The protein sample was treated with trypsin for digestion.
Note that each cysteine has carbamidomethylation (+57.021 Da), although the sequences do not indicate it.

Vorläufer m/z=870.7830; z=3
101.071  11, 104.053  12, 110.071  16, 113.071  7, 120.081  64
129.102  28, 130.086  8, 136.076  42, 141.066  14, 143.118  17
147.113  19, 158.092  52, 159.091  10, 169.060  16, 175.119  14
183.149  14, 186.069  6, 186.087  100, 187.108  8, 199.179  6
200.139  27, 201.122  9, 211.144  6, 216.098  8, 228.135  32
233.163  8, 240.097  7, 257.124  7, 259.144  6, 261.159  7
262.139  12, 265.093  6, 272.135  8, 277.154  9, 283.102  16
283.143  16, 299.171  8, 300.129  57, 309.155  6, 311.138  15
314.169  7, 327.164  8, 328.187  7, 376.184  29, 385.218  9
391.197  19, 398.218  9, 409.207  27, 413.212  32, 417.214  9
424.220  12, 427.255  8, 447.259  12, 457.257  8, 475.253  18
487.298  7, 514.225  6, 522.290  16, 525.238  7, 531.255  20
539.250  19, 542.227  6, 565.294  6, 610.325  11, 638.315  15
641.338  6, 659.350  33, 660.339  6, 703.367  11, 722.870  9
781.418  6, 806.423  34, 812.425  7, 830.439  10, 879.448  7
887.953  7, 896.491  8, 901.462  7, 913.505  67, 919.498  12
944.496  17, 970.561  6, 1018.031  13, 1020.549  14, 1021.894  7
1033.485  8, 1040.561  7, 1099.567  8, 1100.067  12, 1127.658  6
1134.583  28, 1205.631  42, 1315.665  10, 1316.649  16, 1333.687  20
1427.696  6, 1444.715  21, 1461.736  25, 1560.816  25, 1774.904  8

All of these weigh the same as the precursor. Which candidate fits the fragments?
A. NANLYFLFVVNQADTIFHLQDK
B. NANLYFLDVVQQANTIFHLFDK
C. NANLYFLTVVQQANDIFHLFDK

The peptide is NANLYFLDVVQQANTIFHLFDK (B).

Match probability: 99%
Matched peaks:
imm Q 101.071
imm H 110.071
imm F 120.081
y1-18 129.102
y1-17 130.086
imm Y 136.076
y1 147.113
a2 158.092
b2-17 169.060
b2 186.087
int NL-28 200.139
int NT 216.098
int NL 228.135
int FL-28 233.163
int QQ 257.124
int FL 261.159
y2 262.139
a3 272.135
int LY 277.154
b3-17 283.102
int YF-28 283.143
int ANL 299.171
b3 300.129
int YF 311.138
int DVV 314.169
int LDV 328.187
int FLD 376.184
a4 385.218
y3-18 391.197
int IFH 398.218
y3 409.207
b4 413.212
int LYF 424.220
int LDVV 427.255
int FLDV 475.253
y4 522.290
int YFLD 539.250
y5-18 641.338
y5 659.350
y12-17^2 722.870
y6 806.423
y14^2 830.439
y15-17^2 879.448
y15^2 887.953
y7 919.498
y16^2 944.496
y17^2 1018.031
y8 1020.549
b9-17 1033.485
y18^2 1099.567
y18^2 M+1 1100.067
y9 1134.583
y10 1205.631
y11-18 1315.665
y11-17 1316.649
y11 1333.687
y12-17 1444.715
y12 1461.736
y13 1560.816
y15 1774.904